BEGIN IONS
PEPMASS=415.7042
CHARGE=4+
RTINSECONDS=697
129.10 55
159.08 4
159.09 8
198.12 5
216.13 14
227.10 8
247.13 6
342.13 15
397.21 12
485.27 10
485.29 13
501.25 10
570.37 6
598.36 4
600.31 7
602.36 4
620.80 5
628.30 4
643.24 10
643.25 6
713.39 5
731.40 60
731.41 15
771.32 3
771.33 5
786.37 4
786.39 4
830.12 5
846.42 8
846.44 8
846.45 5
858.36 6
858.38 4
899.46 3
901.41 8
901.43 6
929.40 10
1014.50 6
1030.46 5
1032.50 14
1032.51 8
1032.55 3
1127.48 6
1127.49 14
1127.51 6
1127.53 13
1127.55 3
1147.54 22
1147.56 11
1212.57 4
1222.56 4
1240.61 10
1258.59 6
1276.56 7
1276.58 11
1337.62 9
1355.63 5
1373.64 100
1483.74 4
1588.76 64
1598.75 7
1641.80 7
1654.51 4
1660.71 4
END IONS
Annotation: 247.13 y2 +ID, 602.36 y5 +RAK, 731.41 y6 +E, 846.44 y7 +D, 1032.51 y8 +W, 1147.54 y9 +D, 1276.58 y10 +E, 1373.64 y11 +P, 501.25 y12+++ +K, 1588.76 y13 +S, 159.08 b2 +AS, 628.30 b6, 929.40 b8 +WD, 713.39 y6-H2O, 1014.50 y8-H2O, 1258.59 y10-H2O, 1355.63 y11-H2O, 1483.74 y12-H2O, 786.37 y13-NH3++, 901.41 a8, 198.12 internal SK-H2O, 216.13 internal SK, 227.10 internal PE, 342.13 internal PED, 485.29 internal ERAK, 643.24 internal PEDWD, 159.09 Imm-W
Peptide call: ASKPEDWDERAKID
Reliability: confident, 99%
Elemental formula: C71H110N20O26; Theoretical neutral mass: 1658.7900 Da; Error: -1.4 ppm; Explained intensity: 52%; Bonds covered: 10 of 13; Precursor neutral mass: 1658.788 Da

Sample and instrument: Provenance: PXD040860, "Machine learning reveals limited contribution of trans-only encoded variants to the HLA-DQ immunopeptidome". Biological source: Homo sapiens. Conditions of this sample: run type: fraction series; strain: IHW09100; material: HLA-homozygous B lymphoblastoid cells; medium: RPMI with 15% fetal bovine serum and sodium pyruvate; extract: HLA-DQ-bound peptides (SPVL3 antibody affinity eluate); fraction: RP-HPLC fraction 17. Peptides analyzed as is, no protease digest. The experiment used TripleTOF 5600 as its mass spectrometer.